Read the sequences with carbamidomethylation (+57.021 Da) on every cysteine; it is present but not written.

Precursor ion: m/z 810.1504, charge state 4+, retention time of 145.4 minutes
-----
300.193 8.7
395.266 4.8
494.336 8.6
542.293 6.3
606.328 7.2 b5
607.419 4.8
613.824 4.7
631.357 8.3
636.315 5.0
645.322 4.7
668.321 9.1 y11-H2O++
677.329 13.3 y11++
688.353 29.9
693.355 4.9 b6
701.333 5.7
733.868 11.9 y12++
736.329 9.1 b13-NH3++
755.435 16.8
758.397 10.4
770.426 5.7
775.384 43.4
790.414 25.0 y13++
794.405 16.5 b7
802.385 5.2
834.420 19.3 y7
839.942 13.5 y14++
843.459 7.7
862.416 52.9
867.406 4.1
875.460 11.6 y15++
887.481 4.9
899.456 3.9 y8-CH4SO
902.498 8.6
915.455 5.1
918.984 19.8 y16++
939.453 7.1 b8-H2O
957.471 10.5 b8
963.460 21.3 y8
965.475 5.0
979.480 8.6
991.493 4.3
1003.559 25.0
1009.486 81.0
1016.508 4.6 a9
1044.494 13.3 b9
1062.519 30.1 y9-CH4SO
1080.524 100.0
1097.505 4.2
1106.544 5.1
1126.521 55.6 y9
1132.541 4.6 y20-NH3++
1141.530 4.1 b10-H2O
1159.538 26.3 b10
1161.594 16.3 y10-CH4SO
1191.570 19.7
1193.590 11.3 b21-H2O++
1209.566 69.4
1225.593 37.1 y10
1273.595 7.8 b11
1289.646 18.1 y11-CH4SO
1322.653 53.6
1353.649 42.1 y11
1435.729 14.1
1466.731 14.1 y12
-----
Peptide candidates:
  KTQTFSTYSDNQSAVLIQVYEGERPM[+15.9949]TK: 0.99
Modified residues: oxidation on M26
Molecular formula: C140H221N37O49S
Calculated monoisotopic mass: 3236.5660 Da
Precursor error: +2.0 ppm
Matched intensity: 43%
Cleavages seen: 17 of 27
Measured neutral mass: 3236.572 Da

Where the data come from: The study covers Homo sapiens and Toxoplasma gondii RH. Sample conditions: strain: RH AP2XII-1 mAID / AP2XI-2 mAID; material: infected human foreskin fibroblast cells; genotype: AP2XII-1 and AP2XI-2 conditional double knockdown (auxin-inducible degron); treatment: indole-3-acetic acid (AP2 depletion); time: 48 h; medium: DMEM with 10% fetal bovine serum. Protease used: trypsin. Acquisition instrument: Q Exactive HF.